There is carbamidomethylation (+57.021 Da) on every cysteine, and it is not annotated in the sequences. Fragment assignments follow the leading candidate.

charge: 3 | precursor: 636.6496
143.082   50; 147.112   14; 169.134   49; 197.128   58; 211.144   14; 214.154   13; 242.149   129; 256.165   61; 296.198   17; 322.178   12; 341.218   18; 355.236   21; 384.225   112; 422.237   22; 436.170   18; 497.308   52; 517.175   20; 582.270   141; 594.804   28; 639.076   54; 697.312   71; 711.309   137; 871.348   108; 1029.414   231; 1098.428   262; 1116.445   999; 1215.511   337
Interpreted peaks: y1 147.112, y3 422.237, y4 582.270, y5 711.309, y6 871.348, y6++ 436.170, y8 1029.414, y9 1116.445, y10 1215.511, b1 143.082, b2 256.165, b3 384.225, b4 497.308, y9-H2O 1098.428, y12-H2O++ 697.312, internal-PV-CO 169.134, internal-PV 197.128, internal-LP 211.144, internal-LQ-CO 214.154, internal-LQ 242.149, internal-PVV 296.198, internal-LQL 355.236
Proposed peptide: (+43.01)-VLQLPVVSGTCECFQK (prob. 0.85)
Calculated monoisotopic mass: 1906.9281 Da; Precursor mass error: -0.6 ppm; Intensity explained: 96%; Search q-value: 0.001; Source protein: Perilipin-1 (PLIN1, O60240); Residues: 24-39; Species: Homo sapiens; Precursor neutral mass: 1906.927 Da

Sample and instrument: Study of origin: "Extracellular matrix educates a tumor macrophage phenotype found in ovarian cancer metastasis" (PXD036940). Origin (species): Homo sapiens. Sample details: clinical group: ovarian cancer metastasis; extract: ECM enrichment, urea solubilization, trypsin digest. The protein sample was treated with trypsin for digestion. The measurements were made on Q Exactive.